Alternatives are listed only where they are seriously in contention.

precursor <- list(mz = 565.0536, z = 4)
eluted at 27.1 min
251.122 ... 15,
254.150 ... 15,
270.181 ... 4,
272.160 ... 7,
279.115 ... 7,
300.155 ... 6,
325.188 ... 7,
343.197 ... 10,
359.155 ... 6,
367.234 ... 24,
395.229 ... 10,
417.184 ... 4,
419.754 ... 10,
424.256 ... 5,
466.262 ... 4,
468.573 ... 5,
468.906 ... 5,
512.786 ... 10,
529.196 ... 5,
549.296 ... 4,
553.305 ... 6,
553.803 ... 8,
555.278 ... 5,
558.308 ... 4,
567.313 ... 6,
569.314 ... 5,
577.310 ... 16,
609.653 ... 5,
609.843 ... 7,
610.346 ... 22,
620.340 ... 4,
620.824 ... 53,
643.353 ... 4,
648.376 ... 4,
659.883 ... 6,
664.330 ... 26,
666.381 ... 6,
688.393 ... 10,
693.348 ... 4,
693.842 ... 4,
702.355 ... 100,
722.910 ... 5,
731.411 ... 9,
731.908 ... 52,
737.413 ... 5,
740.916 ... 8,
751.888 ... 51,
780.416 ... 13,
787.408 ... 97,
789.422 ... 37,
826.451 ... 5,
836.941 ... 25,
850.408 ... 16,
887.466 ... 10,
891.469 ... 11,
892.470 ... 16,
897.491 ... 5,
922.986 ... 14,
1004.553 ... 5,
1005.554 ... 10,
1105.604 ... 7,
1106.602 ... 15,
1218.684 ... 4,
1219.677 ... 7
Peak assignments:
mz,ion
419.754,y7++
512.786,y9++ +AD
577.310,y10++ +E
620.824,y11++ +S
702.355,y12++ +Y
468.573,y12+++
751.888,y13++ +V
787.408,y14++ +A
836.941,y15++ +V
887.466,y16++ +T
922.986,y17++ +A
300.155,b3+ +ELG
693.348,y12-H2O++
693.842,y12-NH3++
395.229,b4-H2O+
466.262,b5-H2O+
567.313,b6-H2O+
666.381,b7-H2O+
737.413,b8-H2O+
272.160,a3+
270.181,int(VAV)
343.197,int(GIAT)
468.906,y12+++ 13C
Candidate sequences: {"ELGIATVAVYSEADRSALHVR": "secure"}
Mass error: -0.4 ppm
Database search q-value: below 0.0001
From protein: Propionyl-CoA carboxylase, alpha subunit (pccA, Q1DDA2)
Protein positions: 25-45
Organism: Myxococcus xanthus
Observed mass: 2256.185 Da
Order not shown by the fragments: E1-G3, A13-D14, R15-R21
Likely co-fragmented peptide: LDSGVLTLTFNRPEK (3+), giving y5+ 643.353, y7+ 891.469, y8+ 1004.553, y9+ 1105.604, y10+ 1218.684

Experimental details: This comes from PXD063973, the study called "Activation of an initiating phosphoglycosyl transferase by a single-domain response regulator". The origin of the sample is Myxococcus xanthus DK 1622. Experimental condition: strain: DK1622 background; material: cells. Enzyme used for proteolysis: trypsin. Tandem mass spectra were obtained on Orbitrap Exploris 480 by means of HCD fragmentation.